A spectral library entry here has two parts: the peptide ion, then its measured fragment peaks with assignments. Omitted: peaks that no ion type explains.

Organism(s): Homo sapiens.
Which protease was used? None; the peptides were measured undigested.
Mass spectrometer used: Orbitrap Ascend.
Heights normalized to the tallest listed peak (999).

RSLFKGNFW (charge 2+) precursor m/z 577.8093
120.081 68 immonium F
159.091 29 immonium W
205.097 22 y1+
352.165 21 y2+
357.222 14 b3+
466.758 31 b8-H2O++
476.300 13 a4+
487.264 11 b4-NH3+
504.293 90 b4+
632.388 60 b5+
689.410 27 b6+
775.456 11 a7+
786.428 22 b7-NH3+
803.454 42 b7+
922.527 129 a8+
933.492 71 b8-NH3+
950.519 62 b8+
1154.610 999 precursor+
Confidence: 0.99

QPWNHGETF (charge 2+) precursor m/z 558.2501
110.071 77 immonium H
120.081 569 immonium F
159.092 190 immonium W
166.086 505 y1+
195.087 29 int(HG)
208.108 151 b2-H2O+
209.092 126 b2-NH3+
249.123 84 y2-H2O+
252.110 55 int(NH)
267.134 490 y2+
288.119 37 int(GET)
324.130 46 int(HGE)
395.172 146 b3-NH3+
435.189 62 y4-H2O+
438.172 62 int(NHGE)
508.230 116 b4-H2O+
572.247 36 y5-H2O+
590.257 71 y5+
645.290 303 b5-H2O+
646.275 190 b5-NH3+
686.284 62 y6-H2O+
702.311 312 b6-H2O+
703.296 270 b6-NH3+
831.354 999 b7-H2O+
832.339 903 b7-NH3+
872.365 51 y7-H2O+
890.378 120 y7+
932.402 568 b8-H2O+
933.386 337 b8-NH3+
950.416 84 b8+
987.433 68 y8+
Confidence: 0.99